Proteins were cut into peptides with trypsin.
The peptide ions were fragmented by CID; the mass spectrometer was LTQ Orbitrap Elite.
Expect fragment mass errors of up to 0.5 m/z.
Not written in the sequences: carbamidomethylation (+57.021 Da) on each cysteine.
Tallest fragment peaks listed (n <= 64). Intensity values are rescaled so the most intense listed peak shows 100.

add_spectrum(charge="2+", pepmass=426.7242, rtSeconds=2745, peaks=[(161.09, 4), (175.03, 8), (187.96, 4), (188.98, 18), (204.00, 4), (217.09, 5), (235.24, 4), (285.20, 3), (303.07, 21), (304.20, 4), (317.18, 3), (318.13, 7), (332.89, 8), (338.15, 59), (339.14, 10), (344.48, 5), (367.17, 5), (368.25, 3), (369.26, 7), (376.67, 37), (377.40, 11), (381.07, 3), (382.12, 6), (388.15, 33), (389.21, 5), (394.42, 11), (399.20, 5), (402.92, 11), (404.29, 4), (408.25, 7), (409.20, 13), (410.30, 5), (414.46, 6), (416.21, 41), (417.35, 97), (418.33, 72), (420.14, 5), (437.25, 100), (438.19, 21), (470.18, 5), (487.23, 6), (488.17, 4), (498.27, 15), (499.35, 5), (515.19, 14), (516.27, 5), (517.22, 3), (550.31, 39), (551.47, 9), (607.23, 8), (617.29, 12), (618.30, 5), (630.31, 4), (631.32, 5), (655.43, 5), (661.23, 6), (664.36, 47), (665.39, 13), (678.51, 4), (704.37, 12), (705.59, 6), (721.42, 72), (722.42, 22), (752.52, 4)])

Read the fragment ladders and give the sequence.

With a charge of 2+, the precursor at m/z 426.7242 amounts to 851.434 Da as a neutral molecule.

y-ion series, C-terminus onward, starting at 19.018 (water plus a proton):
y1 175.03: +156.01 = R
y2 338.15: +163.12 = Y
y3 437.25: +99.10 = V
y4 550.31: +113.06 = L/I
y5 664.36: +114.05 = N
y6 721.42: +57.06 = G
Last y ion to whole peptide (MH+): 131.02 = M

For the b series, read from the N-terminus and start from a proton (1.007):
b2 188.98: +187.97 = a gap consistent with G + M, or S + T
b3 303.07: +114.09 = N
b4 416.21: +113.14 = L/I
b5 515.19: +98.98 = V
Interval from the last b ion to the full peptide (MH+ less H2O): 319.24 = a gap consistent with R + Y

The matched peptide is MGNLVYR, calculated mass 851.432 Da. The mass differences alone cannot distinguish L from I.

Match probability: 99%
Fragment assignments:
y1 175.03
y2 338.15
y3 437.25
y4 550.31
y5 664.36
y6 721.42
b2 188.98
b3 303.07
b4 416.21
b5 515.19
y6-17 704.37
b4-17 399.20
b5-17 498.27
b6-17 661.23
a2 161.09
a5 487.23
parent-18^2+ 417.35
y3 13C 438.19
b5-17 13C 499.35
b5 13C 516.27
y4 13C 551.47
y5 13C 665.39
y6 13C 722.42